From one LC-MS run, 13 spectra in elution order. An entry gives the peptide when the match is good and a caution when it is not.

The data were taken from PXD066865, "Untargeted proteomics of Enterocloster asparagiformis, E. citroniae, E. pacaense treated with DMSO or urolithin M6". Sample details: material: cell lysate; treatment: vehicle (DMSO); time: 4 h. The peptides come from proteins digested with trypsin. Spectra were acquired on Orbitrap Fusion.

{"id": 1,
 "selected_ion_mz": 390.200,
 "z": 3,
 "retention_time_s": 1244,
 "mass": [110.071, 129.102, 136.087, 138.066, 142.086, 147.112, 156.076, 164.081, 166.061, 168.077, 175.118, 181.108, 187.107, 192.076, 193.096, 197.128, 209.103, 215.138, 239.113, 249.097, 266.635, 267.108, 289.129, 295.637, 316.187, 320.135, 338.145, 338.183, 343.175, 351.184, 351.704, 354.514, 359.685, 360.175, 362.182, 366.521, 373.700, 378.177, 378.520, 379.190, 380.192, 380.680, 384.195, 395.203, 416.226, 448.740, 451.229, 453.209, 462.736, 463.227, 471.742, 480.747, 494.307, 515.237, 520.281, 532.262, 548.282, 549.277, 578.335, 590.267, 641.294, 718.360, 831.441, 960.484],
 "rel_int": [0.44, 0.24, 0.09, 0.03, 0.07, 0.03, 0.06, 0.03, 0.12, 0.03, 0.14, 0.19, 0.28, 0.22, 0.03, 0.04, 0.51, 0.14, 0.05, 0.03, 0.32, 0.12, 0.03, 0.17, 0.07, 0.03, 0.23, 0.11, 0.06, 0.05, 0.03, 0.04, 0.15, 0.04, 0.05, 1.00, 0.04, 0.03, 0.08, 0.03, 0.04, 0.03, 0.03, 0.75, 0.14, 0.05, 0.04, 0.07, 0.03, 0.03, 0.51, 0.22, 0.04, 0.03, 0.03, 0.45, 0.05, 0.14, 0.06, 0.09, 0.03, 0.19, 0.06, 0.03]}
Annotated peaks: 175.118 = y_1; 338.183 = y_2; 395.203 = y_3; 532.262 = y_4; 266.635 = y_4²⁺; 718.360 = y_5; 359.685 = y_5²⁺; 831.441 = y_6; 416.226 = y_6²⁺; 960.484 = y_7; 480.747 = y_7²⁺; 549.277 = y_8²⁺; 366.521 = y_8³⁺; 209.103 = b_2; 338.145 = b_3; 451.229 = b_4; 378.177 = y_3-NH3; 515.237 = y_4-NH3; 471.742 = y_7-H2O²⁺; 320.135 = b_3-H2O; 181.108 = a_2; 384.195 = precursor-H2O³⁺; 239.113 = int HE-CO; 249.097 = int HE-H2O; 267.108 = int HE; 362.182 = int HEI-H2O; 380.192 = int HEI; 110.071 = imm H
Rank 1: AHEIK[Carboxymethyl]HGYR, probability 0.75 / another sequence or form, probability 0.25

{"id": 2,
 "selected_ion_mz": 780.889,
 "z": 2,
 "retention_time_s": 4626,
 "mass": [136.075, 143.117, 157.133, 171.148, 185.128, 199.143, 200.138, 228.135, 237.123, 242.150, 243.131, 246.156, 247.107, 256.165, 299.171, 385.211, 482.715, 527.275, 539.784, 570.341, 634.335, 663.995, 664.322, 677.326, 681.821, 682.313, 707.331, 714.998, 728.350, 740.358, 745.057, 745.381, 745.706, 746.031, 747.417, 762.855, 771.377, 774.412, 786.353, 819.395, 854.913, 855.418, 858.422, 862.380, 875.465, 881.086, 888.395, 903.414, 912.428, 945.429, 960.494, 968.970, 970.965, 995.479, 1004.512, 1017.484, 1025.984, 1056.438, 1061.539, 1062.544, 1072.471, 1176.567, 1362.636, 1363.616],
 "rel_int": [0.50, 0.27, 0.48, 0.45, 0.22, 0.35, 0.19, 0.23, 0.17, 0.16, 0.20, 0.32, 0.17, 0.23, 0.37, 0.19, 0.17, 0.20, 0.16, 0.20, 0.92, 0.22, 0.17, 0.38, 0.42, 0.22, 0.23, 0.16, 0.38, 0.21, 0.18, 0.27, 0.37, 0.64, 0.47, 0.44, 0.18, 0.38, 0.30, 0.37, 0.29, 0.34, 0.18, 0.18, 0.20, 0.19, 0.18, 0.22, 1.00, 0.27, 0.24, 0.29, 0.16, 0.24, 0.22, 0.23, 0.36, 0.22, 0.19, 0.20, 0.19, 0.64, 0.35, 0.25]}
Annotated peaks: 246.156 = y_2; 634.335 = y_6; 747.417 = y_7; 875.465 = y_8; 1004.512 = y_9; 1061.539 = y_10; 1176.567 = y_11; 1362.636 = y_13; 681.821 = y_13²⁺; 199.143 = b_2; 256.165 = b_3; 385.211 = b_4; 171.148 = a_2; 299.171 = int QLG; 1062.544 = y_10 iso1
Rank 1: VVGEN[Deamidated]GEQLGIM[Oxidation]AAR, probability 0.90
Share of listed intensity explained: 29%
Organism: [Clostridium] asparagiforme

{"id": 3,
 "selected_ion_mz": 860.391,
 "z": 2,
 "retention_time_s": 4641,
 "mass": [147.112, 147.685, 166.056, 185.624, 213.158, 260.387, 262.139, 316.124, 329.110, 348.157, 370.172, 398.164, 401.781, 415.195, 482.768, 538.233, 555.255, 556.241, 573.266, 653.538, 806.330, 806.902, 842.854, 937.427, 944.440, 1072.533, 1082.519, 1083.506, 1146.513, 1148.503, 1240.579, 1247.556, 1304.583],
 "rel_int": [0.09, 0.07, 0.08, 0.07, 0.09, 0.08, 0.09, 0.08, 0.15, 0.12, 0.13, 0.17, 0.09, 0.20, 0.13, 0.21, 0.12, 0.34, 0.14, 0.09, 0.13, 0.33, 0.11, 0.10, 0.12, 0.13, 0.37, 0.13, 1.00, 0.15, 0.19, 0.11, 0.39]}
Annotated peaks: 147.112 = y_1; 262.139 = y_2; 556.241 = y_4; 806.330 = y_6; 1146.513 = y_10; 1247.556 = y_11; 1304.583 = y_12; 316.124 = b_4; 415.195 = b_5; 573.266 = b_7; 538.233 = y_4-H2O; 1240.579 = y_12-CH4SO; 398.164 = b_5-NH3; 555.255 = b_7-H2O
Rank 1: GSGNVGTPGSVSYM[Oxidation]FDK with an M+1 precursor, probability 0.99
Share of listed intensity explained: 56%
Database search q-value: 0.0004
Organism: [Clostridium] asparagiforme

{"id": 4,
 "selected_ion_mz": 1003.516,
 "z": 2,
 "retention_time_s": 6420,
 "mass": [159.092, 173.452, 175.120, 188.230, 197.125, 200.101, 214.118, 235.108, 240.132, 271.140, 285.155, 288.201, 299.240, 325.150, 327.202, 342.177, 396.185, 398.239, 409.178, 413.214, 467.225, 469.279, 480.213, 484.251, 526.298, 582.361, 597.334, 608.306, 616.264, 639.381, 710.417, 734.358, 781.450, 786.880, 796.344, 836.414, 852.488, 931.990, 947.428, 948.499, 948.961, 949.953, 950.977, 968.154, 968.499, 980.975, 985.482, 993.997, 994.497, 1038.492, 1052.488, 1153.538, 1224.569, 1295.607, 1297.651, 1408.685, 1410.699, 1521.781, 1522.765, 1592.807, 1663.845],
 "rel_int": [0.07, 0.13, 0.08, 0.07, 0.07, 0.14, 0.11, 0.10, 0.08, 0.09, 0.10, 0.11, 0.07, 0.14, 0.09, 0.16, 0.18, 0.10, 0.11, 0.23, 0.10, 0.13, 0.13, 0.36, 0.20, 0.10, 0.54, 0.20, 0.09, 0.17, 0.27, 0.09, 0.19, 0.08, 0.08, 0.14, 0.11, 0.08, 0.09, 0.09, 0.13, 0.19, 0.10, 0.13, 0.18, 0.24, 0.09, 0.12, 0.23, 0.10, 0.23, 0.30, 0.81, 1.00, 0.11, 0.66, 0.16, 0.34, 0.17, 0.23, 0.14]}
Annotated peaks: 409.178 = y_3; 480.213 = y_4; 608.306 = y_5; 836.414 = y_7; 1052.488 = y_9; 1153.538 = y_10; 1224.569 = y_11; 1295.607 = y_12; 1408.685 = y_13; 1521.781 = y_14; 1592.807 = y_15; 1663.845 = y_16; 931.990 = y_18²⁺; 214.118 = b_3; 342.177 = b_4; 413.214 = b_5; 484.251 = b_6; 597.334 = b_7; 710.417 = b_8; 781.450 = b_9; 852.488 = b_10; 325.150 = b_4-NH3; 396.185 = b_5-NH3; 467.225 = b_6-NH3; 993.997 = precursor-H2O²⁺; 994.497 = precursor-NH3²⁺; 200.101 = int AQ; 271.140 = int AAQ
Rank 1: AAAQAALLAATSEIDKAC[+58.0055]TK with an M+1 precursor, probability 0.90
Organism: Enterocloster hominis

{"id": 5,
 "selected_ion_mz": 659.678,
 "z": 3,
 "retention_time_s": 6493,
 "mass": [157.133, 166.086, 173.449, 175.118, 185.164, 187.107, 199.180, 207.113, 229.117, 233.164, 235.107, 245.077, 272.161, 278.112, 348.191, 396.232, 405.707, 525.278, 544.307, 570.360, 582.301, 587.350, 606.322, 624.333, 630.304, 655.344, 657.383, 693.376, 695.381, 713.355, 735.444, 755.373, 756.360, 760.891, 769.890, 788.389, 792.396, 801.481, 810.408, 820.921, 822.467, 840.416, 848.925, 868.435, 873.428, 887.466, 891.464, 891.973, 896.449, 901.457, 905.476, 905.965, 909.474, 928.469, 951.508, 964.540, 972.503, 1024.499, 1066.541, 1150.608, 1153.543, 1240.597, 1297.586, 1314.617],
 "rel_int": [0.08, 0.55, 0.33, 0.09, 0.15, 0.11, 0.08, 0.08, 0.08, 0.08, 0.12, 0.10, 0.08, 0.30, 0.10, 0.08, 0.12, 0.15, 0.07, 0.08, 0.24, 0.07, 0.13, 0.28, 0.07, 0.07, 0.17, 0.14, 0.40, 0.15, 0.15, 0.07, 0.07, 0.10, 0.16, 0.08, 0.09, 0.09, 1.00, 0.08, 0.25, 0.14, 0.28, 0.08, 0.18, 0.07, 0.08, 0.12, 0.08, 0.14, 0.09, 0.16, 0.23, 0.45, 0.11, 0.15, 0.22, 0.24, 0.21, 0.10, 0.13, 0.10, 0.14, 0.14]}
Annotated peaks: 166.086 = y_1; 735.444 = y_7; 822.467 = y_8; 951.508 = y_9; 1066.541 = y_10; 396.232 = b_4; 525.278 = b_5; 582.301 = b_6; 695.381 = b_7; 348.191 = b_7²⁺; 810.408 = b_8; 405.707 = b_8²⁺; 909.474 = b_9; 1024.499 = b_10; 1153.543 = b_11; 1240.597 = b_12; 1297.586 = b_13; 713.355 = b_14²⁺; 769.890 = b_15²⁺; 848.925 = b_17²⁺; 905.476 = b_18²⁺; 901.457 = y_18-NH3²⁺; 792.396 = b_8-H2O; 891.464 = b_9-H2O; 760.891 = b_15-H2O²⁺; 840.416 = b_17-NH3²⁺; 896.449 = b_18-H2O²⁺; 229.117 = int ID; 245.077 = int DE; 272.161 = int ITG
Rank 1: RPAAEGIDVDESGKITGLF with an M+2 precursor, probability 0.99
Share of listed intensity explained: 56%
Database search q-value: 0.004
Organism: [Clostridium] asparagiforme

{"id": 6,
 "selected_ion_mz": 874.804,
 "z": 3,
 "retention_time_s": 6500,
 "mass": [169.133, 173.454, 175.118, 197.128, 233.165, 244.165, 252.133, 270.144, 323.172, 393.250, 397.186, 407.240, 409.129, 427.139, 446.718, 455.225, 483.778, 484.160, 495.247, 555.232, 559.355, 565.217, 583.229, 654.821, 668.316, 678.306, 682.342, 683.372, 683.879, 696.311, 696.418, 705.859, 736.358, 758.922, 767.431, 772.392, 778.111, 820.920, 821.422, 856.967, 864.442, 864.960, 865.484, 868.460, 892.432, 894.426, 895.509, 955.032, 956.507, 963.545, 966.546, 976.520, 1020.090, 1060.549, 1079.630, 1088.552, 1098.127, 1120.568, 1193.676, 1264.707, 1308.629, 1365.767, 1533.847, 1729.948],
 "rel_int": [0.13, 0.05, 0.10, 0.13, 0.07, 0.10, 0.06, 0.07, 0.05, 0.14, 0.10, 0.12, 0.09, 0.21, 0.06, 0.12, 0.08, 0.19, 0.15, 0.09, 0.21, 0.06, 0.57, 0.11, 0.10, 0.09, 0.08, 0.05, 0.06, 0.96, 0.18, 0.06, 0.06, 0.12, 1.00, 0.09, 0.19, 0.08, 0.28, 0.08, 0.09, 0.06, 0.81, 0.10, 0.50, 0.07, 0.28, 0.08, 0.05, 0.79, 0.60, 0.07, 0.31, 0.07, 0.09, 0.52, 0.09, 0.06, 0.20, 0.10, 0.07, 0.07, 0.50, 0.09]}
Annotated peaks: 175.118 = y_1; 559.355 = y_5; 696.418 = y_6; 895.509 = y_8; 966.546 = y_9; 483.778 = y_9²⁺; 1079.630 = y_10; 1193.676 = y_11; 1264.707 = y_12; 1365.767 = y_13; 1533.847 = y_15; 767.431 = y_15²⁺; 1729.948 = y_17; 865.484 = y_17²⁺; 963.545 = y_19²⁺; 1020.090 = y_20²⁺; 1098.127 = y_22²⁺; 778.111 = y_23³⁺; 427.139 = b_3; 484.160 = b_4; 583.229 = b_5; 696.311 = b_6; 397.186 = b_7²⁺; 892.432 = b_8; 446.718 = b_8²⁺; 495.247 = b_9²⁺; 1088.552 = b_10; 1060.549 = b_21²⁺; 758.922 = y_15-NH3²⁺; 856.967 = y_17-NH3²⁺; 955.032 = y_19-NH3²⁺; 409.129 = b_3-H2O; 565.217 = b_5-H2O; 678.306 = b_6-H2O; 705.859 = b_14-H2O²⁺; 555.232 = a_5; 668.316 = a_6; 864.442 = a_8; 868.460 = precursor-H2O³⁺; 169.133 = int PV-CO; 197.128 = int PV; 252.133 = int PAT-H2O; 270.144 = int PAT; 393.250 = int PVPV; 407.240 = int HGVI; 455.225 = int PATAN
Rank 1: C[+58.0055]QHGVIPVPVPATANIAQAHGLTLR with an M+1 precursor, probability 0.90
Organism: [Clostridium] asparagiforme

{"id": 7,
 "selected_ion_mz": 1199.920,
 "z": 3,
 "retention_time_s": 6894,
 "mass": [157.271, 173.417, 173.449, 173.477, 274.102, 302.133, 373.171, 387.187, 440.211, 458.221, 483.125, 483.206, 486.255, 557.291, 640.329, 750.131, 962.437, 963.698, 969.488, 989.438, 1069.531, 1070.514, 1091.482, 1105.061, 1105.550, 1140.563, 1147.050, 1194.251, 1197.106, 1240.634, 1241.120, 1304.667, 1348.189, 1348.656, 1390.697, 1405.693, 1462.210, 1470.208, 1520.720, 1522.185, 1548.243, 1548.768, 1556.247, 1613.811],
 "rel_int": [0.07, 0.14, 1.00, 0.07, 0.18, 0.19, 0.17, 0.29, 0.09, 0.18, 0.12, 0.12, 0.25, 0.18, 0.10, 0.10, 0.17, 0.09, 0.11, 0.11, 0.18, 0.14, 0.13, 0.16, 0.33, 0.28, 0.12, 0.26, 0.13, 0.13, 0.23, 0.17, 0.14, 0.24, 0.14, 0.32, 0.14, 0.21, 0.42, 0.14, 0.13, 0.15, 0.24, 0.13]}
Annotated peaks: 962.437 = y_9; 1091.482 = y_10; 1069.531 = y_20²⁺; 1105.061 = y_21²⁺; 1140.563 = y_22²⁺; 1197.106 = y_23²⁺; 1240.634 = y_24²⁺; 1304.667 = y_25²⁺; 1348.189 = y_26²⁺; 1405.693 = y_27²⁺; 1470.208 = y_28²⁺; 1520.720 = y_29²⁺; 1556.247 = y_30²⁺; 302.133 = b_3; 373.171 = b_4; 486.255 = b_5; 557.291 = b_6; 989.438 = b_10; 640.329 = b_7-H2O; 274.102 = int SDA; 387.187 = int SDAL
Rank 1: VSDALATEDSQSLAATTYGNIVAVKEGEENSDAIK with an M+1 precursor, probability 0.90
Share of listed intensity explained: 49%
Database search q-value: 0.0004
Organism: Enterocloster hominis

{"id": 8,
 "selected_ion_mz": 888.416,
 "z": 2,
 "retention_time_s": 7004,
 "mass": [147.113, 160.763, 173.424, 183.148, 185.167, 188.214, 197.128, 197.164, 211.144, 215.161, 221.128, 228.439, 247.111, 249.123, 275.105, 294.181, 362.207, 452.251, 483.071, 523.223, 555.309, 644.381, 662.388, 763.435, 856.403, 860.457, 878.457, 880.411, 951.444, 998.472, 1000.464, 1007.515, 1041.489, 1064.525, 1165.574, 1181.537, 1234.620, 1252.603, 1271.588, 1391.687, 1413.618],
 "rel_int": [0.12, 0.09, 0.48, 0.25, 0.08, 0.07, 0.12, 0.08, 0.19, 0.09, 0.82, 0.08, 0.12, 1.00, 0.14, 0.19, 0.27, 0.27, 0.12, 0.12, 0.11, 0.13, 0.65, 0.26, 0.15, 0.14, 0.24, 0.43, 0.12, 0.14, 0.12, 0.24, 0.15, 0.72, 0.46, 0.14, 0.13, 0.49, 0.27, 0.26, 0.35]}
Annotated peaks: 147.113 = y_1; 294.181 = y_2; 452.251 = y_4; 662.388 = y_6; 763.435 = y_7; 878.457 = y_8; 1007.515 = y_9; 1064.525 = y_10; 1165.574 = y_11; 1252.603 = y_12; 1413.618 = y_13; 249.123 = b_2; 362.207 = b_3; 523.223 = b_4; 644.381 = y_6-H2O; 860.457 = y_8-H2O; 221.128 = a_2; 183.148 = int PL-CO; 211.144 = int PL; 247.111 = int LC[+58.0055]-CO; 275.105 = int LC[+58.0055]
Rank 1: TFLC[+58.0055]STGEDTPLGTFK with an M+1 precursor, probability 0.90

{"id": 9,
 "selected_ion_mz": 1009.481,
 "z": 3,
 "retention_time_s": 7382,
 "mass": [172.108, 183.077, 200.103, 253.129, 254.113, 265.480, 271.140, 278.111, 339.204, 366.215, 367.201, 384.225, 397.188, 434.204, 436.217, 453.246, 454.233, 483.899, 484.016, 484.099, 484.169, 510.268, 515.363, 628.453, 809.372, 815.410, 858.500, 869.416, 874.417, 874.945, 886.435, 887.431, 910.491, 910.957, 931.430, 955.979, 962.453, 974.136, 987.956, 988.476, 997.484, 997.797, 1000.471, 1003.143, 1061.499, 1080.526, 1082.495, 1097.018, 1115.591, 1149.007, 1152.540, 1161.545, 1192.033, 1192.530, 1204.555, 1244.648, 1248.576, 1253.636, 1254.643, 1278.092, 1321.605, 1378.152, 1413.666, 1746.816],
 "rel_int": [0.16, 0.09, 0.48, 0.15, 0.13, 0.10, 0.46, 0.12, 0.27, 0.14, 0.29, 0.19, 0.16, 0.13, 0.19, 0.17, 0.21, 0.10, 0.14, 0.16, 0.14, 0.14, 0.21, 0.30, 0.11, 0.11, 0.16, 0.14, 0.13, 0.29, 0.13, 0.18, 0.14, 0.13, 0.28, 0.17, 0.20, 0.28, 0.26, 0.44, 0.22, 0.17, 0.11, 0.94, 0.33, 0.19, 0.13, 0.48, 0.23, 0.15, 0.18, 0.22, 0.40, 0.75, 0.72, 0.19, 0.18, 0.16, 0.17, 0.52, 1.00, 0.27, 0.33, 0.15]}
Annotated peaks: 515.363 = y_4; 628.453 = y_5; 858.500 = y_7; 1115.591 = y_9; 1244.648 = y_10; 809.372 = y_13²⁺; 1746.816 = y_14; 931.430 = y_15²⁺; 987.956 = y_16²⁺; 1061.499 = y_17²⁺; 1097.018 = y_18²⁺; 1204.555 = y_20²⁺; 1278.092 = y_21²⁺; 1321.605 = y_22²⁺; 1378.152 = y_23²⁺; 1413.666 = y_24²⁺; 200.103 = b_2; 271.140 = b_3; 384.225 = b_4; 1152.540 = y_19-NH3²⁺; 183.077 = b_2-NH3; 253.129 = b_3-H2O; 254.113 = b_3-NH3; 366.215 = b_4-H2O; 367.201 = b_4-NH3; 453.246 = b_5-H2O; 454.233 = b_5-NH3; 815.410 = b_8-H2O; 886.435 = b_9-H2O; 887.431 = b_9-NH3; 172.108 = a_2; 1003.143 = precursor-H2O³⁺; 434.204 = int FSQA
Rank 1: QAALSFSQAFIDEEEDEQEDDIRIVK with an M+1 precursor, probability 0.99
Share of listed intensity explained: 61%
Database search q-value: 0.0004
Organism: [Clostridium] asparagiforme

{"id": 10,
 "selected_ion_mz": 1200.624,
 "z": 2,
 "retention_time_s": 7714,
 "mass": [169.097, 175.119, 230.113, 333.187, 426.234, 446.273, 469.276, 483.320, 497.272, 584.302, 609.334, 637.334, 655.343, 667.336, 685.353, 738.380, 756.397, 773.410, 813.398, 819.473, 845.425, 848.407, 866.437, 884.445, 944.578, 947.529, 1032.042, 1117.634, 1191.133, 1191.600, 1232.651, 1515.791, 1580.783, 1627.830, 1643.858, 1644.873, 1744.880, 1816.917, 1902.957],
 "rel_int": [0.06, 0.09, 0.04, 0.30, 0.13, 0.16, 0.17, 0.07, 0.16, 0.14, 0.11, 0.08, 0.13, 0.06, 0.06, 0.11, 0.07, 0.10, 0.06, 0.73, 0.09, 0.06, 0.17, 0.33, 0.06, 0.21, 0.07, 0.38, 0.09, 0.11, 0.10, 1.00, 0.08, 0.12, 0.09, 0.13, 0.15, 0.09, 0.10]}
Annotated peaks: 175.119 = y_1; 333.187 = y_3; 446.273 = y_4; 609.334 = y_5; 819.473 = y_7; 947.529 = y_8; 1117.634 = y_10; 1232.651 = y_11; 1515.791 = y_13; 1643.858 = y_14; 1744.880 = y_15; 1902.957 = y_17; 169.097 = b_2; 497.272 = b_6; 584.302 = b_7; 655.343 = b_8; 756.397 = b_9; 884.445 = b_10; 1580.783 = b_16; 637.334 = b_8-H2O; 738.380 = b_9-H2O; 866.437 = b_10-H2O; 469.276 = a_6; 1191.133 = precursor-H2O²⁺; 1191.600 = precursor-NH3²⁺; 230.113 = int TQ; 426.234 = int PASGL; 1644.873 = y_14 iso1
Rank 1: APASGLSATQPWDGLQPLYISAR with an M+1 precursor, probability 0.99
Share of listed intensity explained: 87%
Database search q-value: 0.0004
Organism: [Clostridium] asparagiforme

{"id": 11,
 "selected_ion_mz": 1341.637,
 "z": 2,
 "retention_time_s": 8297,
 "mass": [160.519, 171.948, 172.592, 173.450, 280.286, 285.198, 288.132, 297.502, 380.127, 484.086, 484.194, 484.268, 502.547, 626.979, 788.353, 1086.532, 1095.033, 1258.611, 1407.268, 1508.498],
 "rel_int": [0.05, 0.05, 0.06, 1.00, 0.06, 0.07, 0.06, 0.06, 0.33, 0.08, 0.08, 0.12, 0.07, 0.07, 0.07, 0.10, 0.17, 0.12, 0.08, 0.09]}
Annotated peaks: 1086.532 = y_9; 1258.611 = y_11; 1095.033 = y_21²⁺; 380.127 = b_3
Rank 1: FC[+58.0055]AIPSTSGTATEVTAFSVITDYNK with an M+1 precursor, probability 0.60 / another sequence or form, probability 0.40

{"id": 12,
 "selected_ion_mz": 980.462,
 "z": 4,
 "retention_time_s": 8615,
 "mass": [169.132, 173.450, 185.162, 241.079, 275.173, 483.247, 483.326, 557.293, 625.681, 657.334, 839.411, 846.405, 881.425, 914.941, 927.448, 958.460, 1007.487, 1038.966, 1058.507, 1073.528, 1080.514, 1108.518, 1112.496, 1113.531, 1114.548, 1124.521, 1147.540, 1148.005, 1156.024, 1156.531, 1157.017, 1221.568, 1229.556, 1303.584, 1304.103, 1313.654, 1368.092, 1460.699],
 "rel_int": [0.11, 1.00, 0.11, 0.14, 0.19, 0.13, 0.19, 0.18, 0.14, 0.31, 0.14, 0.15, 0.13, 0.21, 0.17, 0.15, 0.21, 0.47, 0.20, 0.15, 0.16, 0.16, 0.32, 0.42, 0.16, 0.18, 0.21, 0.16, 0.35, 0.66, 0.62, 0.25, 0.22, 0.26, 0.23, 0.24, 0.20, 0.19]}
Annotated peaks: 275.173 = y_3; 1038.966 = y_19²⁺; 1112.496 = y_20²⁺; 1156.024 = y_21²⁺; 1229.556 = y_22²⁺; 1221.568 = y_33³⁺; 557.293 = b_11²⁺; 1313.654 = b_13; 657.334 = b_13²⁺; 1460.699 = b_14; 839.411 = b_16-NH3²⁺; 1156.531 = y_21²⁺ iso1
Rank 1: AALTADKIAEEAEFFSFGTNDLTQM[Oxidation]TFGFSRDDAGK with an M+1 precursor, probability 0.60 / another sequence or form, probability 0.40

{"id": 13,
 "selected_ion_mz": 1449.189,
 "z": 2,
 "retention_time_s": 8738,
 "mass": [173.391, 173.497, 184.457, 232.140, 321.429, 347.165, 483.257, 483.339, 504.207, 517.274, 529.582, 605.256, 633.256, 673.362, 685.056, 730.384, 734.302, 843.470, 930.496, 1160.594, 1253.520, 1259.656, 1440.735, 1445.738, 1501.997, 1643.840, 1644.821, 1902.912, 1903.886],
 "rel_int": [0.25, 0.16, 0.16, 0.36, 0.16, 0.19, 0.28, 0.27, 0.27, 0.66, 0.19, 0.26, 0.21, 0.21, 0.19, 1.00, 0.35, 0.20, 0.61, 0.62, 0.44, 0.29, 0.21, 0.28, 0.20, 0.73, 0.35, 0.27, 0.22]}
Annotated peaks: 232.140 = y_2; 347.165 = y_3; 517.274 = y_5; 673.362 = y_7; 730.384 = y_8; 843.470 = y_9; 930.496 = y_10; 1160.594 = y_12; 1259.656 = y_13; 1445.738 = y_14; 1643.840 = y_16; 1902.912 = y_19; 605.256 = b_5; 734.302 = b_6; 1253.520 = b_11; 504.207 = int PEYN
Rank 1: TPEYNELFSGDPTWVTESIGGVGIDGR with an M+1 precursor, probability 0.99
Share of listed intensity explained: 70%
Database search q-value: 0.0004
Organism: [Clostridium] asparagiforme